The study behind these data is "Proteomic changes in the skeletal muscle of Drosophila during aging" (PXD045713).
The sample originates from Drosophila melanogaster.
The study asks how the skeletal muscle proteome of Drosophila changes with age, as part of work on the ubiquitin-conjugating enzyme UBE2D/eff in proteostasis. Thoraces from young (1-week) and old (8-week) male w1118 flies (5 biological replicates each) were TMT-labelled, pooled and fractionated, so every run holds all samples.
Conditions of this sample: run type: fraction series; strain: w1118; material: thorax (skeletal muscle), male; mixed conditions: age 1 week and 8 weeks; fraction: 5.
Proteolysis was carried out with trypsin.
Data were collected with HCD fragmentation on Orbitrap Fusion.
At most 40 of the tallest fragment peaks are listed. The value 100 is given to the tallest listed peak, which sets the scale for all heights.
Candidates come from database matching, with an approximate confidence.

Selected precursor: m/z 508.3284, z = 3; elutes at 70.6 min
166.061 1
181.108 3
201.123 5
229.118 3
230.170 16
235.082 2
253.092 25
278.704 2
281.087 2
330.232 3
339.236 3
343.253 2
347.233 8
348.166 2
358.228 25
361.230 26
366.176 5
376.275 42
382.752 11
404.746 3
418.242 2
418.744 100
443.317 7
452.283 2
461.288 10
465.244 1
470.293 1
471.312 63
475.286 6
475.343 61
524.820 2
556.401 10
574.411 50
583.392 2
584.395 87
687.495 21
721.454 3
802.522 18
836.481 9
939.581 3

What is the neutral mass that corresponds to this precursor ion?
With 1.00728 as the proton mass, (m/z − 1.00728) × 3 = 1521.963 Da.

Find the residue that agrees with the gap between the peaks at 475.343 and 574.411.
The gap is 99.068, which matches valine (V), residue mass 99.068.

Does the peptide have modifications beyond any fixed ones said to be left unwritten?
Yes, the peptide carries a TMT 6/10/11-plex tag on the N-terminus and a TMT 6/10/11-plex tag on K9.

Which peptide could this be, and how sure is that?
(tmt)-QLIHDIVVK(tmt), probability 99%

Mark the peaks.
418.744 (b5^2+), 584.395 (b3), 471.312 (b2), 475.343 (y2), 574.411 (y3), 376.275 (y1), 361.230 (b4^2+), 358.228 (b1), 253.092 (internal-HD), 687.495 (y4), 802.522 (y5), 230.170 (whole tag), 461.288 (y6-18^2+), 556.401 (a3), 836.481 (b5), 443.317 (a2), 475.286 (b6^2+), 366.176 (internal-IHD), 201.123 (internal-DI-28), 330.232 (a1), 721.454 (b4), 939.581 (y6), 229.118 (internal-DI), 524.820 (b7^2+), 470.293 (y6^2+), 465.244 (internal-HDIV)